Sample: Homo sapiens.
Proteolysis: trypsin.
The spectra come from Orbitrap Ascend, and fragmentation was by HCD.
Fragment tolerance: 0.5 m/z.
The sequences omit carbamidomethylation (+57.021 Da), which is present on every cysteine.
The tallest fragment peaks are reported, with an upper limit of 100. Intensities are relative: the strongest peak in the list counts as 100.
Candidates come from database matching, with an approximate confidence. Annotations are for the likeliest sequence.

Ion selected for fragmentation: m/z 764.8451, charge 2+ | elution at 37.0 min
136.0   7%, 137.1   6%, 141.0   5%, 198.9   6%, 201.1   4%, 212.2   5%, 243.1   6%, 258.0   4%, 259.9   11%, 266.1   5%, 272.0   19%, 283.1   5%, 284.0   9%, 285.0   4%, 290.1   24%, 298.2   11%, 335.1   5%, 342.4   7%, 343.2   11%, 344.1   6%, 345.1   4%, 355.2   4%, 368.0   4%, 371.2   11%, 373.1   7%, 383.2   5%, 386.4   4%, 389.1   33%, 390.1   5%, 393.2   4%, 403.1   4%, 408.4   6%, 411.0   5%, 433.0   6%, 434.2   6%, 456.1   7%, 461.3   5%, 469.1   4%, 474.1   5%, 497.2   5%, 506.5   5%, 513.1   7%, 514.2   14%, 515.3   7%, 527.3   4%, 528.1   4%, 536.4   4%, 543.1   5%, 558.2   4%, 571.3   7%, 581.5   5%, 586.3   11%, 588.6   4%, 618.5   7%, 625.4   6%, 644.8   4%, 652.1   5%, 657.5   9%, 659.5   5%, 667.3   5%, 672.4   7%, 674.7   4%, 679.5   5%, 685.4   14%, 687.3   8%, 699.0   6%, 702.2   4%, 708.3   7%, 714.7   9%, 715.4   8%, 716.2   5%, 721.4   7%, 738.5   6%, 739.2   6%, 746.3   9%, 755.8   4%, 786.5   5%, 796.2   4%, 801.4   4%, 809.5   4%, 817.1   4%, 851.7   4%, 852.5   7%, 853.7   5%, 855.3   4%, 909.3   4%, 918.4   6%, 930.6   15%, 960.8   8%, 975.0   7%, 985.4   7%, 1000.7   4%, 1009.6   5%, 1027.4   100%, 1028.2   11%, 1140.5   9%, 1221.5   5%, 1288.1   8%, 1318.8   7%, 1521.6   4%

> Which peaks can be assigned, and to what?
1027.4  y11
389.1  b3
290.1  b2
272.0  b2-H2O
930.6  y10
685.4  a7
514.2  y11²⁺
371.2  b3-H2O
343.2  y3
586.3  y6
1140.5  y12
687.3  y7
571.3  a5
497.2  y5-H2O
1221.5  y13-H2O
212.2  y2
390.1  b3+i
855.3  y9-H2O

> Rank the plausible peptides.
{"ECVLPGGETAGDMGK(+8)": "99%"}

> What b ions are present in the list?
b2 and b3.

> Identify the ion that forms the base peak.
The signal at m/z 1027.4 is annotated y11: the last 11 residues (PGGETAGDMGK), charge 1+.

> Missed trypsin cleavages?
The peptide contains none.

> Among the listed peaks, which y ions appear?
y2, y3, y6, y7, y10, y11 and y12.